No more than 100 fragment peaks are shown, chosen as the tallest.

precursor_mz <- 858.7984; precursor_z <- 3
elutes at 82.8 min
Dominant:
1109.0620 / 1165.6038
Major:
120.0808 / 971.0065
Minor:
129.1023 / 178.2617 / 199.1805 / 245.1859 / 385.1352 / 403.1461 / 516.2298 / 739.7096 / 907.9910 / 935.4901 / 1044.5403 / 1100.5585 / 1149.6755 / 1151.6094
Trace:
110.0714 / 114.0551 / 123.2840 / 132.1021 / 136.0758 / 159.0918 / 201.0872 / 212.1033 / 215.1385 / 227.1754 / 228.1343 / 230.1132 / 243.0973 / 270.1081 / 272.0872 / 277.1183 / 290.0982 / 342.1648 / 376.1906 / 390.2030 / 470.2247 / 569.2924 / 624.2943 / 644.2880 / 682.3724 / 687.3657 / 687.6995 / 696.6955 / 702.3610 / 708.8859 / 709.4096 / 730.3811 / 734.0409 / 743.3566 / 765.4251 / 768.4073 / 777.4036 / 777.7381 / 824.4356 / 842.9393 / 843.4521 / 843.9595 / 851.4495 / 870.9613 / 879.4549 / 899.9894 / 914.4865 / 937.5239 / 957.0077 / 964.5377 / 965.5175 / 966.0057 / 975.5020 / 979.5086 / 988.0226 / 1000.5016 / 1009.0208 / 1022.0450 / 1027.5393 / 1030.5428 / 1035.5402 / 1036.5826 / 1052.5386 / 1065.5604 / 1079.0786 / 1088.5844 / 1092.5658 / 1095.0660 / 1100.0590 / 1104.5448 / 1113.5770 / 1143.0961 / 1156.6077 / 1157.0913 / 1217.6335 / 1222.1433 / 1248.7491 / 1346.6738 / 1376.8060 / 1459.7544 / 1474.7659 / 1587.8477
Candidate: (ac)-ASSDIQVKELEKRASGQAFELIL
Confidence: 0.99
Modifications: acetylation on the N-terminus
Mass error: +1.3 ppm
Bonds covered: 15 of 22
Species: Homo sapiens
Annotated peaks:
114.0551 b1
120.0808 imm. F
132.1021 y1
201.0872 b2
227.1754 y2-H2O
228.1343 int QV
245.1859 y2
270.1081 b3-H2O
272.0872 int SSD-H2O
277.1183 int FE
290.0982 int SSD
385.1352 b4-H2O
390.2030 int FEL
403.1461 b4
516.2298 b5
644.2880 b6
743.3566 b7
842.9393 b15++
843.9595 y15-NH3++
935.4901 b17++
971.0065 b18++
1000.5016 b9
1035.5402 b19-H2O++
1044.5403 b19++
1100.0590 b20-H2O++
1100.5585 b20-NH3++
1109.0620 b20++
1113.5770 b10
1156.6077 b21-H2O++
1157.0913 b21-NH3++
1165.6038 b21++
1222.1433 b22++

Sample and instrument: The material is from Homo sapiens. Experimental condition: material: brain tumor tissue; clinical group: medulloblastoma; extract: HLA class II immunoprecipitation (Tü39 and L243). Prep note: protease digestion skipped. Fragmentation: HCD; instrument: Orbitrap Fusion Lumos.